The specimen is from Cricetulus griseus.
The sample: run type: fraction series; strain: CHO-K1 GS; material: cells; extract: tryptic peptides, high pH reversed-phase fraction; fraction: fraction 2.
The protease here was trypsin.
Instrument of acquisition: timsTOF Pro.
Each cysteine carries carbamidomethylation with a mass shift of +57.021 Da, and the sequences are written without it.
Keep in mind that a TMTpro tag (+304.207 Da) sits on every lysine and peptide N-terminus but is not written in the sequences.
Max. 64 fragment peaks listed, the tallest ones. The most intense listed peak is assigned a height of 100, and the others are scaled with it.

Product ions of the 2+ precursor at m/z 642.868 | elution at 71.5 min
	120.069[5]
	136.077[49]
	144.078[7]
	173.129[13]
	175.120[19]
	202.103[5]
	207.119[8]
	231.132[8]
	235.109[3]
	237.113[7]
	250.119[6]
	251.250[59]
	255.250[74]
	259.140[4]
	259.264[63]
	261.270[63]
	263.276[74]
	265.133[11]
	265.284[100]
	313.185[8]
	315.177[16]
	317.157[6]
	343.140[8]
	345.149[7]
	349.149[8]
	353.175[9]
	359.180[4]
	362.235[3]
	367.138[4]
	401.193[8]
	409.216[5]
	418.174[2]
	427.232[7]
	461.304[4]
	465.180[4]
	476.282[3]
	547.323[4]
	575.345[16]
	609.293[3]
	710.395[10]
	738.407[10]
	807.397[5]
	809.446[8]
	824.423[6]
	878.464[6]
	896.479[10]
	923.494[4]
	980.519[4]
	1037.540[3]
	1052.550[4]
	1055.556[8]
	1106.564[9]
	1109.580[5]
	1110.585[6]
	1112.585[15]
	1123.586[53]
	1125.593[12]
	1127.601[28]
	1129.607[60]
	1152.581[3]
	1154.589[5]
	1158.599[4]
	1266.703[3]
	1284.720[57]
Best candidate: GVNYASITR
Match confidence: almost certain
Formula: C50[13C]7H94N14[15N]2O17 | Calculated monoisotopic mass: 1283.7158 Da | Matched intensity: 20% | Bonds covered: 7 of 8 | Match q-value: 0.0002 | From protein: Cathepsin Z (ctsz, Q9EPP7) | Species: Cricetulus griseus | Order not fixed by the main ion series: I7-T8
Peak annotations: 136.08 = immonium Y, 175.12 = y1, 259.14 = y2-NH3, 362.24 = b1, 461.30 = b2, 476.28 = y4, 547.32 = y5, 575.35 = b3, 738.41 = b4, 807.40 = y7-NH3, 809.45 = b5, 824.42 = y7, 878.46 = b6-H2O, 896.48 = b6, 923.49 = y8, 1284.72 = p